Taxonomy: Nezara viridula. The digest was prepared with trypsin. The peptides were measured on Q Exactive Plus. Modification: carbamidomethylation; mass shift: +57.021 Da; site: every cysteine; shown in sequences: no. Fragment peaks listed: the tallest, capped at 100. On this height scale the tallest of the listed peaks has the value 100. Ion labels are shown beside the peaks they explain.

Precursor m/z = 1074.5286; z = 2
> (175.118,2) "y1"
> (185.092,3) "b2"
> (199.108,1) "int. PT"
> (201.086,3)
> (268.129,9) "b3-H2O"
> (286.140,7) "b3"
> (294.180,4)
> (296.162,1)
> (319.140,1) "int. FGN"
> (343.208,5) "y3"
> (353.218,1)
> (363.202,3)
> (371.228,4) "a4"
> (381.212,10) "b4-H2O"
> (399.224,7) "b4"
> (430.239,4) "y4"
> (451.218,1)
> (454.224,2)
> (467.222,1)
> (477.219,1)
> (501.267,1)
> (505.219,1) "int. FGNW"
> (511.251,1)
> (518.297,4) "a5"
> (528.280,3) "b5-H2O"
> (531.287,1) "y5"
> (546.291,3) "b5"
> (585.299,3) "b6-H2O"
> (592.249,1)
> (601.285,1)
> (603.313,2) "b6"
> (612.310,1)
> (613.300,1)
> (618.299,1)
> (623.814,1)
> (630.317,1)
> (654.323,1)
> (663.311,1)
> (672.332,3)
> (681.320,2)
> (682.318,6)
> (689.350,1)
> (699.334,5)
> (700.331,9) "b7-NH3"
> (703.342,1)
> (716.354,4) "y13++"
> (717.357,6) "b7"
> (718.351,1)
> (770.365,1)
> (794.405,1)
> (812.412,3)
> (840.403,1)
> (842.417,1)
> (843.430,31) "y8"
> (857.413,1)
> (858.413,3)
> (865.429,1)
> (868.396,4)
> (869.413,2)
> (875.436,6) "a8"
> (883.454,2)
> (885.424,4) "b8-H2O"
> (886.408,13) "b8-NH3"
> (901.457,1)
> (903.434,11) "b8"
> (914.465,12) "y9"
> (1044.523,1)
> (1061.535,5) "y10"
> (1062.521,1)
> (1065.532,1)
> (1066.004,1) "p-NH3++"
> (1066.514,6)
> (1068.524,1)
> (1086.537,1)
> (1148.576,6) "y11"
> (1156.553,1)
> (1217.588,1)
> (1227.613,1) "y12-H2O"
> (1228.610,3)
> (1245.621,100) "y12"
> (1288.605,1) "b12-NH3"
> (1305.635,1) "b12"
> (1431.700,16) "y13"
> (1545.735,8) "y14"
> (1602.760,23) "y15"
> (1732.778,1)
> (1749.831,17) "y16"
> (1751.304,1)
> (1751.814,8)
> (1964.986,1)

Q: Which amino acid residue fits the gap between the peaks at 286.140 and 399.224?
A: Between the peaks lies a gap of 113.084, matching leucine or isoleucine (L/I), for which the residue mass is 113.084.

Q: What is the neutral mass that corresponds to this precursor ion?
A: Mass (neutral) 2147.043 Da, computed as (m/z − 1.00728) × 2.

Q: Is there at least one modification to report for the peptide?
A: No modification to report.

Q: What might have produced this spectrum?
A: SPTIFGNWPSFAPSQTSPAR 0.99

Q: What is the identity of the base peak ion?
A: The annotation at m/z 1245.621 is y12, which stands for the last 12 residues (PSFAPSQTSPAR), charge 1+.

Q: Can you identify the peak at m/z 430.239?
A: m/z 430.239 represents y4, namely the last 4 residues (SPAR), charge 1+.